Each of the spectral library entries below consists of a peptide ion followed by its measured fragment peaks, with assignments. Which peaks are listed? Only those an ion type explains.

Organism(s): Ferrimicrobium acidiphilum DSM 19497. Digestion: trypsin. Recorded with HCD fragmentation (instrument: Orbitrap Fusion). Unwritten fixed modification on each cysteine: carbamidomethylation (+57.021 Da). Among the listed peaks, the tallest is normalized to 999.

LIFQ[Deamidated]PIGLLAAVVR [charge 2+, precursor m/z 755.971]
183.150 30 internal PI-CO
199.180 166 a2
211.144 20 internal PI
227.175 166 b2
249.123 53 internal FQ[Deamidated]-CO
277.118 90 internal FQ[Deamidated]
374.243 100 b3
381.250 24 internal PIGL
390.201 40 internal IFQ[Deamidated]
475.293 19 a4
503.285 31 b4
504.831 230 y10++
515.329 55 y5
628.413 92 y6
741.503 42 y7
798.519 223 y8
911.607 71 y9
1008.655 999 y10
1137.701 157 y11
1138.676 31 b11
1284.765 299 y12
Reliability: secure